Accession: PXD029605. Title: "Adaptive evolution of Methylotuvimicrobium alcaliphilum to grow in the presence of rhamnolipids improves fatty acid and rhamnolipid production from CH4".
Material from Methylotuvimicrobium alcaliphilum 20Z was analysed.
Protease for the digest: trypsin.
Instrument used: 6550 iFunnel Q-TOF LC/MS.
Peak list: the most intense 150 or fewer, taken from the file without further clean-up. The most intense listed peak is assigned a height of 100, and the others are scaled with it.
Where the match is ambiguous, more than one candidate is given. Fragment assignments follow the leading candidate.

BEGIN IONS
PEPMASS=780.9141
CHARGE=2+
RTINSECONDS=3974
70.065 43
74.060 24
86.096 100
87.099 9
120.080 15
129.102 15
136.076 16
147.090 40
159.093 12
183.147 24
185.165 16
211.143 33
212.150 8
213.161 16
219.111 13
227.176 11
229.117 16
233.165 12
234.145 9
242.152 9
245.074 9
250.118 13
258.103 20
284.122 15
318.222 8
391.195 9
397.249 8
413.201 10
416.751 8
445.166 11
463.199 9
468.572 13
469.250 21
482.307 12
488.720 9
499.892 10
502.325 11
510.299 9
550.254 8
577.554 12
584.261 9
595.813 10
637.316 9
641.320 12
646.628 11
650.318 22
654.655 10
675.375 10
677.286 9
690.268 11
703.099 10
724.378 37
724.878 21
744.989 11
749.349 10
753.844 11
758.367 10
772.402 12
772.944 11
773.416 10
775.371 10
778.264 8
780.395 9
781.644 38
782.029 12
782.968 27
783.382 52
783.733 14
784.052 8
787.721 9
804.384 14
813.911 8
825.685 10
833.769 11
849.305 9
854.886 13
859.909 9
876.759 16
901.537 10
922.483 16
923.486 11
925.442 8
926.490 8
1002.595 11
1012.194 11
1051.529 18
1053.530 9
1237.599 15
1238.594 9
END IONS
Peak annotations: 70.065 -> immonium P | 86.096 -> immonium L/I | 87.099 -> immonium L/I isotope | 129.102 -> y1-H2O | 136.076 -> immonium Y | 159.093 -> immonium W | 183.147 -> a2 | 211.143 -> b2 | 482.307 -> a4 | 502.325 -> y4 | 510.299 -> b4 | 724.378 -> y11++ | 724.878 -> y11++ isotope | 772.402 -> precursor-NH3++ | 922.483 -> y7 | 923.486 -> y7 isotope | 1051.529 -> y8 | 1237.599 -> y9 | 1238.594 -> y9 isotope
Top candidate: LPLWEEYQELLK
Match confidence: 0.99
Close rivals: none found
Chemical formula: C75H113N15O21 | Monoisotopic mass: 1559.8235 Da | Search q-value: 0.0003 | Protein: Probable cytosol aminopeptidase (pepA, G4T0U0) | Order not fixed by the main ion series: E6-Q8, E9-K12